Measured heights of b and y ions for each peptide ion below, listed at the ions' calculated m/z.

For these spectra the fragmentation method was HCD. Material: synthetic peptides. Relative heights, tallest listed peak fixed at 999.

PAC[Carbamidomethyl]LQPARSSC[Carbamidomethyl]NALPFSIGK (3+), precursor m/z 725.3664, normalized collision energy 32
147.1128 = 270 = y1
169.0972 = 477 = b2
204.1343 = 514 = y2
317.2183 = 225 = y3
329.1278 = 766 = b3
404.2504 = 280 = y4
442.2119 = 191 = b4
447.7343 = 43 = b8 2+
570.2704 = 288 = b5
614.7817 = 45 = b11 2+
648.3715 = 999 = y6
671.8032 = 161 = b12 2+
707.3217 = 429 = b13 2+
761.4556 = 73 = y7
763.8638 = 186 = b14 2+
802.9143 = 910 = y15 2+
866.9436 = 356 = y16 2+
923.4857 = 415 = y17 2+
1003.5010 = 433 = y18 2+
1039.0195 = 305 = y19 2+
1106.5663 = 56 = y10

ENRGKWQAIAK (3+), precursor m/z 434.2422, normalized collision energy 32
147.1128 = 932 = y1
218.1499 = 999 = y2
244.0928 = 22 = b2
293.1588 = 21 = b5 2+
331.2340 = 238 = y3
358.7081 = 33 = y6 2+
386.1985 = 323 = b6 2+
400.1939 = 175 = b3
402.2711 = 679 = y4
450.2278 = 201 = b7 2+
451.2664 = 39 = y8 2+
457.2154 = 171 = b4
485.7463 = 547 = b8 2+
530.3297 = 344 = y5
542.2883 = 241 = b9 2+
577.8069 = 173 = b10 2+
585.3104 = 847 = b5
716.4090 = 181 = y6
771.3896 = 109 = b6
899.4482 = 72 = b7
970.4854 = 109 = b8

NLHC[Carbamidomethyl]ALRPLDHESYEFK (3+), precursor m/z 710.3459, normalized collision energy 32
147.1128 = 360 = y1
228.1343 = 85 = b2
294.1812 = 748 = y2
365.1932 = 334 = b3
423.2238 = 105 = y3
433.2267 = 54 = b7 2+
470.2140 = 39 = y7 2+
525.2238 = 68 = b4
586.2871 = 72 = y4
595.8086 = 147 = b10 2+
664.3380 = 83 = b11 2+
673.3192 = 185 = y5
710.8464 = 254 = y11 2+
728.8593 = 191 = b12 2+
767.3884 = 92 = y12 2+
772.3754 = 167 = b13 2+
802.3618 = 77 = y6
802.9070 = 310 = y13 2+
853.9070 = 64 = b14 2+
865.4461 = 125 = b7
882.9223 = 999 = y14 2+
918.4283 = 328 = b15 2+
939.4207 = 269 = y7
951.4518 = 616 = y15 2+
991.9625 = 37 = b16 2+
1054.4476 = 51 = y8
1075.5829 = 32 = b9
1190.6099 = 68 = b10
1264.5845 = 69 = y10